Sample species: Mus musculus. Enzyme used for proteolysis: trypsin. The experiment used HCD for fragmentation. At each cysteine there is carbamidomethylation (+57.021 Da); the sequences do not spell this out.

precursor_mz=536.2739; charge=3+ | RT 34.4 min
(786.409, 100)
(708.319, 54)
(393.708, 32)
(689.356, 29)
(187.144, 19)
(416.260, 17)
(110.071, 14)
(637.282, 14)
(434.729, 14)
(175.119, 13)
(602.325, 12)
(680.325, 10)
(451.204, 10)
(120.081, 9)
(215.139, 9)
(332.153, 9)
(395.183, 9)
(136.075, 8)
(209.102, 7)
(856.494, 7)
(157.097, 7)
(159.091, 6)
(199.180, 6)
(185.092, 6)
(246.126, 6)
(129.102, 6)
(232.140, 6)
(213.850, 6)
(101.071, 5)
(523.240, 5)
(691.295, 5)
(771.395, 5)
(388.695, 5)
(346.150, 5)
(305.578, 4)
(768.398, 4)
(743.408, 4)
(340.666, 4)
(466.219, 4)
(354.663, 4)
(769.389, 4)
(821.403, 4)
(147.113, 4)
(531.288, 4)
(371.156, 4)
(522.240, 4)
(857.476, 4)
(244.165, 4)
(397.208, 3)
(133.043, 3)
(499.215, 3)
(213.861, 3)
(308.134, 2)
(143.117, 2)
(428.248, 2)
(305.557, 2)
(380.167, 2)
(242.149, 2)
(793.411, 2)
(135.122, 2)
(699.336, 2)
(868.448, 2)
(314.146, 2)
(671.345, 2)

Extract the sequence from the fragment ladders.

Neutral mass 1605.800 Da (precursor m/z 536.2739, 3+).

y fragments, read from the C-terminus, starting with one water and one proton (19.018):
y1 175.119: +156.101 = R
y3 416.260: +241.141 = a gap that could be L/I + Q
y4 531.288: +115.028 = D
y5 602.325: +71.037 = A
y6 689.356: +87.031 = S
y7 786.409: +97.053 = P
From: last y ion; to: whole peptide (MH+); difference: 820.40 = an unread stretch

b ions: N-terminus first, starting mass one proton (1.007):
b 395.183: +394.176 = an unread stretch
b 466.219: +71.036 = A
b 523.240: +57.021 = G
b 637.282: +114.042 = N
b 708.319: +71.037 = A
b 821.403: +113.084 = L/I

Putting the steps together: <gap 394.176>AGNALPSAD<gap 241.141>R. This is not a full sequence. I and L are not distinguished.

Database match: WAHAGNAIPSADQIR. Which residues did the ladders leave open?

Gap 394.176 -> WAH (394.175)
Gap 241.141 -> QI (241.143)
Calculated mass 1605.801 Da; observed 1605.800 Da.

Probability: 99%
Assigned peaks: imm. Q = 101.071 | imm. H = 110.071 | int PS-CO = 157.097 | imm. W = 159.091 | y1 = 175.119 | int PS = 185.092 | int AH = 209.102 | int QI = 242.149 | int AGNA = 314.146 | b7-NH3++ = 346.150 | b7++ = 354.663 | int PSAD = 371.156 | int HAGN = 380.167 | y7++ = 393.708 | b3 = 395.183 | y3 = 416.260 | b4 = 466.219 | int PSADQ = 499.215 | b5 = 523.240 | y4 = 531.288 | y5 = 602.325 | b6 = 637.282 | y6-H2O = 671.345 | a7 = 680.325 | y6 = 689.356 | b7-NH3 = 691.295 | b7 = 708.319 | y7-H2O = 768.398 | y7-NH3 = 769.389 | y7 = 786.409 | a8 = 793.411 | b8 = 821.403